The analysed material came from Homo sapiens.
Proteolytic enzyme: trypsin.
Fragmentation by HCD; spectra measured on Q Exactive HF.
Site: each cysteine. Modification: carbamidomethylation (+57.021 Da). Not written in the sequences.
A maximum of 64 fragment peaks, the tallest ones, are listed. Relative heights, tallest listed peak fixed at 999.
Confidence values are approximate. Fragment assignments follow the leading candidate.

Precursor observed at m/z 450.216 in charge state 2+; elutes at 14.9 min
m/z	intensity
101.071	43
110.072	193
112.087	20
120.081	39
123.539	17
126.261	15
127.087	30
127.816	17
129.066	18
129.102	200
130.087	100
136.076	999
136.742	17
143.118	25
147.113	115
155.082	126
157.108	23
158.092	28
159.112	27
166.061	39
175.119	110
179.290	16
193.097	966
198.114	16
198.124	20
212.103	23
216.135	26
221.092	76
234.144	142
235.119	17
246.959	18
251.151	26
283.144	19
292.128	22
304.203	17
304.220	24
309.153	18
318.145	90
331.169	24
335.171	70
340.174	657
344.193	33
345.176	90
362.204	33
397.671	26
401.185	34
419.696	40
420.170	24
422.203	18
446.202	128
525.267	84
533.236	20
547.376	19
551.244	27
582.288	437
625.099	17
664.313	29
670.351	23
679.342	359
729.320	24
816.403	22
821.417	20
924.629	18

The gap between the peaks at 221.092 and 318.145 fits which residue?
It works out to 97.053, which fits proline (P) (residue mass 97.053).

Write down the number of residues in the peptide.
The peptide is 8 residues long.

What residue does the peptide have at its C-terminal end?
Lysine, symbol K.

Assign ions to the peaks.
[(147.113, "y1 +K"), (234.144, "y2 +S"), (362.204, "y3 +Q"), (525.267, "y4 +Y"), (582.288, "y5 +G"), (679.342, "y6 +P"), (340.174, "y6++"), (221.092, "b2 +GY"), (318.145, "b3 +P"), (129.102, "y1-H2O"), (130.087, "y1-NH3"), (216.135, "y2-H2O"), (344.193, "y3-H2O"), (345.176, "y3-NH3"), (331.169, "y6-H2O++"), (193.097, "a2"), (127.087, "internal-PG-CO"), (155.082, "internal-PG"), (292.128, "internal-YQ"), (446.202, "internal-PGYQ"), (533.236, "internal-PGYQS"), (101.071, "immonium Q"), (136.076, "immonium Y")]

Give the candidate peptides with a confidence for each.
GYPGYQSK
Reliability: confident, 99%
Other contenders: none

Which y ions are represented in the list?
y1, y2, y3, y4, y5 and y6.